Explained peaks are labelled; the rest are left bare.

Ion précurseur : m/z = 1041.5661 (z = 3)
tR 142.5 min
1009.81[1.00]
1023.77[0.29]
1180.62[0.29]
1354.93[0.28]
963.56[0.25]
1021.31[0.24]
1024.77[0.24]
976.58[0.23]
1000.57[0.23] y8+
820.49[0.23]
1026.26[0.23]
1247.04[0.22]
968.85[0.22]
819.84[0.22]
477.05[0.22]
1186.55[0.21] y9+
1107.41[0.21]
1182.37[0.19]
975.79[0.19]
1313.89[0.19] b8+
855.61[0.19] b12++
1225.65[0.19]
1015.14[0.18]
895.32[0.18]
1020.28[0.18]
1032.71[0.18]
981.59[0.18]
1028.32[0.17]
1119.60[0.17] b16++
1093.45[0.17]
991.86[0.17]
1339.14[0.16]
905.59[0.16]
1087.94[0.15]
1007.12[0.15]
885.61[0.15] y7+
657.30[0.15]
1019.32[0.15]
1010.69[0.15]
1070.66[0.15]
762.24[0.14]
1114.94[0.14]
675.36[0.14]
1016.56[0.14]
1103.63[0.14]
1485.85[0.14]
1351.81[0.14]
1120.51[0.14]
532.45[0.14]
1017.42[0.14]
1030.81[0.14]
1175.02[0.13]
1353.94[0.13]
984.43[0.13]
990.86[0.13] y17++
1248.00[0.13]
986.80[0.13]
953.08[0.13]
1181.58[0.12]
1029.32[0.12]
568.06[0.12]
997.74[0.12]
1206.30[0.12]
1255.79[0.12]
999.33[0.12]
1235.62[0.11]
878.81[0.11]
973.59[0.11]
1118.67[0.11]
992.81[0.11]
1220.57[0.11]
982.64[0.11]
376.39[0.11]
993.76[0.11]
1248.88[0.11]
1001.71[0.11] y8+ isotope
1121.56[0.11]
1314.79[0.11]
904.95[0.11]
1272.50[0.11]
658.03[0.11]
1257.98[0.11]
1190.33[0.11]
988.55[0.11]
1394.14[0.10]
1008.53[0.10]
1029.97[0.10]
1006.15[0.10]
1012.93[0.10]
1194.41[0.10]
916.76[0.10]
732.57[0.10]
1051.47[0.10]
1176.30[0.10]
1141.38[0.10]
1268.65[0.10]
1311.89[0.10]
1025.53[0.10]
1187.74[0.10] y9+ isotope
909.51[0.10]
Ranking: {"(tmt)-EGK(tmt)PSWGLPIDAVQWDIC(cam)NLPLR": 0.99}
Molecular formula: C137[13C]8H226N34[15N]2O38S; Precursor error: -0.8 ppm; Intensity explained: 9%; Cleavages seen: 6 of 22; Protein's organism: Homo sapiens; Stretches of unproven order: E1-W6, G7-L8, P9-A12, V13-Q14, I17-R23

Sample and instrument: Source species: Homo sapiens. Proteins were subjected to digestion with trypsin. Spectra were acquired by CID fragmentation; the instrument was Orbitrap Fusion. Fragments were measured at unit resolution, so match them within 0.5 m/z.